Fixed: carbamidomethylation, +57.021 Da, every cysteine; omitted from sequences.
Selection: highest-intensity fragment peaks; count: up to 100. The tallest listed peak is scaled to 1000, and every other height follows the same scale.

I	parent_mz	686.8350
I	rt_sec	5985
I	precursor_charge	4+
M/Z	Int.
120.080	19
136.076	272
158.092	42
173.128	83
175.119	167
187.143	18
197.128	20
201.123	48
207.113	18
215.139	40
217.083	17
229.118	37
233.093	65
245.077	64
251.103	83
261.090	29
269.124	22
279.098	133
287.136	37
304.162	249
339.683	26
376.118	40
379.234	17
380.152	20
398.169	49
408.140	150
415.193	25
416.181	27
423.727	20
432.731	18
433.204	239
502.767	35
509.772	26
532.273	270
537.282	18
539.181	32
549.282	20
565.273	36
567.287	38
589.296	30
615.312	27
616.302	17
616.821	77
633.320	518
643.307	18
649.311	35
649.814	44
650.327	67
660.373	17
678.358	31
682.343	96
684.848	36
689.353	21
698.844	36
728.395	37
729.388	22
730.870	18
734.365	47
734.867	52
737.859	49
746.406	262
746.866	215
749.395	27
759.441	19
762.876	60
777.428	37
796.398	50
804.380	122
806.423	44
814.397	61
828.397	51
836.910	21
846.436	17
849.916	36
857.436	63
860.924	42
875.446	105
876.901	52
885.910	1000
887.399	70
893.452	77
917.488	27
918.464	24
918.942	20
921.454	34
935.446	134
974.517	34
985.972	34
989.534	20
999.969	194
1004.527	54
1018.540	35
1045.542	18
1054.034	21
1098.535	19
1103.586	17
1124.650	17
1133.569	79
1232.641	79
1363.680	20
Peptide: YDEMVESMK(+28.03)K(+28.03)VAGMDVELTVEER
Assignment confidence: 85%
Molecular formula: C117H194N28O41S3 | Backbone bonds with an ion: 17 of 22 | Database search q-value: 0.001 | Protein match: 14-3-3 protein epsilon (Ywhae, P62259) | Location: 20-42 | Measured neutral mass: 2743.311 Da
Marked peaks: 136.076: imm Y, 158.092: y1-NH3, 173.128: internal TV-CO, 175.119: y1, 187.143: internal LT-CO, 197.128: internal LT-H2O, 201.123: internal TV, 215.139: internal LT, 217.083: internal ES, 229.118: internal VE, 245.077: internal DE, 251.103: a2, 261.090: b2-H2O, 279.098: b2, 287.136: y2-NH3, 304.162: y2, 376.118: internal DEM, 408.140: b3, 415.193: y3-H2O, 416.181: y3-NH3, 433.204: y3, 532.273: y4, 539.181: b4, 615.312: y5-H2O, 633.320: y5, 649.311: b10²⁺, 649.814: b10²⁺ M+1, 698.844: b11²⁺, 728.395: y6-H2O, 734.365: b12²⁺, 734.867: b12²⁺ M+1, 746.406: y6, 762.876: b13²⁺, 814.397: b21³⁺, 828.397: b14²⁺, 857.436: y7-H2O, 875.446: y7, 876.901: b15-H2O²⁺, 885.910: b15²⁺, 935.446: b16²⁺, 974.517: y8, 999.969: b17²⁺, 1054.034: y18²⁺, 1103.586: y19²⁺

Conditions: Organism: Mus musculus. The sample: strain: C57BL/6; material: primary cortical neurons (embryonic, 7 days in vitro); medium: neurobasal medium with B27; extract: N-terminal peptide enrichment (TAILS); fraction: fraction 2. Digestion enzyme: trypsin. Instrument: LTQ Orbitrap; fragmentation: HCD.